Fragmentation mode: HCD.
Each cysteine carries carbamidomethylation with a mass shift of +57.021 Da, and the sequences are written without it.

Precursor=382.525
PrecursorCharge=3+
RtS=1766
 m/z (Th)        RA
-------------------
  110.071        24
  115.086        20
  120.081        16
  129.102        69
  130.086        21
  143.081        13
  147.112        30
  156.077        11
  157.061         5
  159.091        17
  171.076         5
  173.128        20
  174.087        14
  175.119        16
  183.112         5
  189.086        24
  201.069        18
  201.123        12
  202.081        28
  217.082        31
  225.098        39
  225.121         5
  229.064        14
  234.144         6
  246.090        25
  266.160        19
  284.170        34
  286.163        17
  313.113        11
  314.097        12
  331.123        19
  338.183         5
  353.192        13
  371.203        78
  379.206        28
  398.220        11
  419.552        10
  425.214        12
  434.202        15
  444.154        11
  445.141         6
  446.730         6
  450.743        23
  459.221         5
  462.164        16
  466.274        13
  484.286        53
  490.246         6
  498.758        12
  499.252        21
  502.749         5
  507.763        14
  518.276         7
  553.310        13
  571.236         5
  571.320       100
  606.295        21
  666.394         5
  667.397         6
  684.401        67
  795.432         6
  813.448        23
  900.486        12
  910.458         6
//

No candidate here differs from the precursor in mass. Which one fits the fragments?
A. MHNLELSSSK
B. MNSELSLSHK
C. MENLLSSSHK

Candidate B, MNSELSLSHK.

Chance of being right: 0.99
Peak labels: 571.320 -> y5; 371.203 -> y3; 129.102 -> y1-H2O; 684.401 -> y6; 484.286 -> y4; 225.098 -> internal SH; 284.170 -> y2; 217.082 -> internal SE; 147.112 -> y1; 202.081 -> internal NS; 246.090 -> b2; 110.071 -> immonium H; 189.086 -> internal SE-CO; 450.743 -> y8²⁺; 813.448 -> y7; 130.086 -> y1-NH3; 499.252 -> y9-NH3²⁺; 173.128 -> internal LS-CO; 266.160 -> y2-H2O; 331.123 -> internal NSE; 286.163 -> y5²⁺; 462.164 -> b4; 174.087 -> internal NS-CO; 229.064 -> b2-NH3; 507.763 -> y9²⁺; 553.310 -> y5-H2O; 353.192 -> y3-H2O; 466.274 -> y4-H2O; 900.486 -> y8; 201.123 -> internal LS; 498.758 -> y9-H2O²⁺; 425.214 -> internal SLSH; 313.113 -> internal NSE-H2O; 398.220 -> y7-H2O²⁺; 444.154 -> b4-H2O; 445.141 -> b4-NH3; 795.432 -> y7-H2O; 666.394 -> y6-H2O; 183.112 -> internal LS-H2O; 338.183 -> internal LSH